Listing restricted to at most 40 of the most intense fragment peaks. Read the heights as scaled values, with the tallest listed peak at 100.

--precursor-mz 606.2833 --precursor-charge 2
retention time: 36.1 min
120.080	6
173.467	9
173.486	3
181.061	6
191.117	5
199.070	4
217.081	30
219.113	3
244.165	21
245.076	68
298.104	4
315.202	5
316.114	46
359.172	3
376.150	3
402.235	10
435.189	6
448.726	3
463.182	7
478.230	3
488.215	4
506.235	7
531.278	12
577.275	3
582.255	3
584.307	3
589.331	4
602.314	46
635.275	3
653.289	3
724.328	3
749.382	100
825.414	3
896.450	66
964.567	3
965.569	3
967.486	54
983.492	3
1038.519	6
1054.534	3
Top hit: DEAFFAESAPK [0.99]
Intensity explained: 86%; Bond coverage: 8 of 10; Protein's organism: Schizosaccharomyces japonicus; Residues the ladder does not order: D1-E2, P10-K11
Ions assigned:
y7	749.382
b2	245.076
y8	896.450
y9	967.486
b3	316.114
y6	602.314
a2	217.081
y2	244.165
y5	531.278
y4	402.235
b4	463.182
a4	435.189
imm F	120.080
AF-CO internal	191.117
y3	315.202
b3-H2O	298.104
AF internal	219.113
y6-H2O	584.307
y8²⁺	448.726

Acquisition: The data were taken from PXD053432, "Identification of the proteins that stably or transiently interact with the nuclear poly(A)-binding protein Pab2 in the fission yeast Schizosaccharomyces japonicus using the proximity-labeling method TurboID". Taxon: Schizosaccharomyces japonicus. The study asks which proteins stably or transiently associate with the nuclear poly(A)-binding protein Pab2 in fission yeast Schizosaccharomyces japonicus, as part of work on Pab2's role in centromeric heterochromatin. Biotinylated proteins from a strain expressing Pab2-TurboID were compared with those from the untagged parental strain. Cells lysed in RIPA buffer; biotinylated proteins captured on streptavidin beads, trypsin-digested, desalted on SOLAµ plates; label-free nanoLC-MS/MS (Easy-nLC 1200, 60-min C18 gradient) on Orbitrap Fusion; MaxQuant search. The sample: material: vegetative cells; genotype: Pab2-TurboID fusion; treatment: bait: Pab2-TurboID proximity labeling; extract: streptavidin enrichment of biotinylated proteins. The protease used was trypsin. The mass spectrometer used was Orbitrap Fusion, with HCD as the fragmentation method.